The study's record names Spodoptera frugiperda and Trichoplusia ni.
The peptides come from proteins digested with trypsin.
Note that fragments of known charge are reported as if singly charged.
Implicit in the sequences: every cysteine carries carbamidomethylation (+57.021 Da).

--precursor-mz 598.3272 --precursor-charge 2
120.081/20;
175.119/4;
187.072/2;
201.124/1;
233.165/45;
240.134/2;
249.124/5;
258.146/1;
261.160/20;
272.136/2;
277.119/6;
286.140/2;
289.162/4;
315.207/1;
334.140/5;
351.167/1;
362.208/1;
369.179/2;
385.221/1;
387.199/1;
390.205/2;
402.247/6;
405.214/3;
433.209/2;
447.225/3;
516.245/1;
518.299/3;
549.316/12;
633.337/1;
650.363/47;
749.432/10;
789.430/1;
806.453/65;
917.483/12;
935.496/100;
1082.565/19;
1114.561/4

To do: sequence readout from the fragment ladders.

For precursor m/z 598.3272 and charge 2+: neutral mass 1194.640 Da.

y ladder (C-terminus first), start = water + proton (19.018):
y1 175.119: +156.101 = R
y2 289.162: +114.043 = N
y3 402.247: +113.085 = L/I
y4 549.316: +147.069 = F
y5 650.363: +101.047 = T
y6 749.432: +99.069 = V
y7 806.453: +57.021 = G
y8 935.496: +129.043 = E
y9 1082.565: +147.069 = F
From the final y ion to the full peptide (MH+): 113.08 = L/I

b series, read from the N-terminus, starting from a proton (1.007):
b2 261.160: +260.153 = possibly F + L/I
b3 390.205: +129.045 = E
b4 447.225: +57.020 = G

The matched peptide is LFEGVTFINR, calculated mass 1194.640 Da. Telling L from I takes more than these masses.

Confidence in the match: confident
Peaks accounted for: 175.119 is y(1), 289.162 is y(2), 402.247 is y(3), 549.316 is y(4), 650.363 is y(5), 749.432 is y(6), 806.453 is y(7), 935.496 is y(8), 1082.565 is y(9), 261.160 is b(2), 390.205 is b(3), 447.225 is b(4), 272.136 is y(2)-NH3, 385.221 is y(3)-NH3, 633.337 is y(5)-NH3, 789.430 is y(7)-NH3, 917.483 is y(8)-H2O, 233.165 is a(2), 362.208 is a(3), 187.072 is int EG, 201.124 is int VT, 240.134 is int GVT-H2O, 249.124 is int TF, 258.146 is int GVT, 277.119 is int FE, 286.140 is int EGV, 334.140 is int FEG, 405.214 is int GVTF, 433.209 is int FEGV, 120.081 is Imm-F